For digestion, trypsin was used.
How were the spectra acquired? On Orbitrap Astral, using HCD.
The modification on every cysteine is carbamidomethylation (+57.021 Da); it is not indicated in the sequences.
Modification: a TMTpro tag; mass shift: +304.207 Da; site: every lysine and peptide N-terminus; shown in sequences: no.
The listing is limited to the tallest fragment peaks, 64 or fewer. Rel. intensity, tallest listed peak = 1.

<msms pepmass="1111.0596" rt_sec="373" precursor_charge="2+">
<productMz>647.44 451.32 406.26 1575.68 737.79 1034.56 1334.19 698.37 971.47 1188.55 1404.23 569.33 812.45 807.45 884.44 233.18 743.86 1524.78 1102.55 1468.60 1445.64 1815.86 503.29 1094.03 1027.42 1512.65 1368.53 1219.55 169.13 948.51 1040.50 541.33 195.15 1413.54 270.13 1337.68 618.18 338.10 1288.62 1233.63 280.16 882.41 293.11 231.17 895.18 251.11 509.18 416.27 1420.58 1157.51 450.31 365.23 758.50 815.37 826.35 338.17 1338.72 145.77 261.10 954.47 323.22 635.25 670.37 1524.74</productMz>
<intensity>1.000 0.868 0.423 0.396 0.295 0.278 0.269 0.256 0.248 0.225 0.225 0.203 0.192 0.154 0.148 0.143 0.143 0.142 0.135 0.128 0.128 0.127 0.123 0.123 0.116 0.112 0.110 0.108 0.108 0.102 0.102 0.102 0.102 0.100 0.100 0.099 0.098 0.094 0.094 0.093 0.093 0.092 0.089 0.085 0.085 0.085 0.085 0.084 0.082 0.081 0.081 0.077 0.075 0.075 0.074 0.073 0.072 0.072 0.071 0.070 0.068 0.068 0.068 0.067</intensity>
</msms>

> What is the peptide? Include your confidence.
TYEWSSEEEEPVK, probability 0.99

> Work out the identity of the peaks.
451.32: y1+; 647.44: y3+; 1034.56: y6+; 1337.68: y9+; 1815.86: y12+; 406.26: b1+; 569.33: b2+; 698.37: b3+; 884.44: b4+; 971.47: b5+; 1445.64: b9+; 1233.63: y8-NH3+; 1040.50: b6-H2O+; 541.33: a2+; 670.37: a3+; 1102.55: p-NH3++; 293.11: YE internal

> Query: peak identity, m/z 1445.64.
The ion observed at m/z 1445.64 is b9+. It represents the first 9 residues (TYEWSSEEE), charge 1+.

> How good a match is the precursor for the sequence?
The m/z should be 1111.0614 in theory, so the error is -1.7 ppm.

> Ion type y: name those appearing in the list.
y1, y3, y6, y9 and y12.